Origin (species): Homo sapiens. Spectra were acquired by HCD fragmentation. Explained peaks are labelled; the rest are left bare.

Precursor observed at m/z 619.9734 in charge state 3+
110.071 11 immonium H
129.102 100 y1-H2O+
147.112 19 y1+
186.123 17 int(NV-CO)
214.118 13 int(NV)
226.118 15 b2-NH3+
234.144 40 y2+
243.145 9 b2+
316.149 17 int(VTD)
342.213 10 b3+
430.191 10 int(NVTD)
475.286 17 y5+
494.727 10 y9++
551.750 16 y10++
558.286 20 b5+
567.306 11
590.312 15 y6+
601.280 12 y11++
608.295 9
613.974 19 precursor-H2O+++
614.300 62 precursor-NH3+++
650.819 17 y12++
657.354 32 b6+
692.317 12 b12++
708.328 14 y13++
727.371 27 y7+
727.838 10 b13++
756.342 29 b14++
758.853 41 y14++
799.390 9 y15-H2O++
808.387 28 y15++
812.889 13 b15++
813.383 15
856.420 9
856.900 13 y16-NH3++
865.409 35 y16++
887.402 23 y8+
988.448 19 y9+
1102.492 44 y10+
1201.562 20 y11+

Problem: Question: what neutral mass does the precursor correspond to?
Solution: 1856.898 Da, where the mass equals 3 times (m/z − 1.00728).

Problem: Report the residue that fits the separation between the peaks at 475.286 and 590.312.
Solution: The match is aspartate (D): gap 115.026, residue mass 115.027.

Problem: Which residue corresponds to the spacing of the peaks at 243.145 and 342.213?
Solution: For a gap of 99.068, the match is valine (V), with residue mass 99.068.

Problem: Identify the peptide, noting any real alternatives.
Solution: KNVTDVVNTC[Carbamidomethyl]HDAGISK (very strong, 99%)

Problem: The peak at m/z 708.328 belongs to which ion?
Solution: m/z: 708.328 | Ion: y13++ | Description: the last 13 residues (DVVNTCHDAGISK), charge 2+

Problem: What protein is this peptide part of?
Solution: RNA-splicing ligase RtcB homolog (RTCB, Q9Y3I0), residues 476 to 492.